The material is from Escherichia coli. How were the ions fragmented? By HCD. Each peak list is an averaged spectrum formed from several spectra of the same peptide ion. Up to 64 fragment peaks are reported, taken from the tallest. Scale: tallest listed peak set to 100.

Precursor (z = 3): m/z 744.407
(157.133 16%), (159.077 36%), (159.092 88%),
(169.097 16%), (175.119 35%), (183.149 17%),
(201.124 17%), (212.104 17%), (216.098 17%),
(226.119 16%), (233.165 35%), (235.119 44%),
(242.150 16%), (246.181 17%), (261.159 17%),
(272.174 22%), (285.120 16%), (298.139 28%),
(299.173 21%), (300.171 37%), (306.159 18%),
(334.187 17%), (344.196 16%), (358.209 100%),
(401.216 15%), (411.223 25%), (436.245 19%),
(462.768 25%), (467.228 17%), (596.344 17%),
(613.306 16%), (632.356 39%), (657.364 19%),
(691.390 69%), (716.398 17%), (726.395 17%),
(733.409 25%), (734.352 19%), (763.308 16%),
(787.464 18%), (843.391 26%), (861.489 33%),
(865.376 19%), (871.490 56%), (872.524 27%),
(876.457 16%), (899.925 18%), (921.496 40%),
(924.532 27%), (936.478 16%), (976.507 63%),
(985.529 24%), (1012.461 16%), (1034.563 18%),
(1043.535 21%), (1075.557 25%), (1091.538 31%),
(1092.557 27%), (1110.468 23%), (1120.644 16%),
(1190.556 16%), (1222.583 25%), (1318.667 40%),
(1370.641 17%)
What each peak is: [(175.119, "y1"), (632.356, "y5"), (733.409, "y6"), (861.489, "y7"), (976.507, "y8"), (1075.557, "y9"), (1318.667, "y11"), (716.398, "y12²⁺"), (921.496, "y16²⁺"), (985.529, "y17²⁺"), (657.364, "y17³⁺"), (344.196, "b6²⁺"), (358.209, "y6-H2O²⁺"), (298.139, "int PAE"), (411.223, "int PAEL"), (159.092, "imm. W")]
Top candidate: F(+0.98)IKPAELLGWVDQTSLKER
Confidence: 99%
Modifications: deamidation on F1
Theoretical neutral mass: 2230.1998 Da
Matched intensity: 36%
From protein: Ubiquinone biosynthesis O-methyltransferase (ubiG, P17993)
Position in protein: 191-209
Protein's organism: Escherichia coli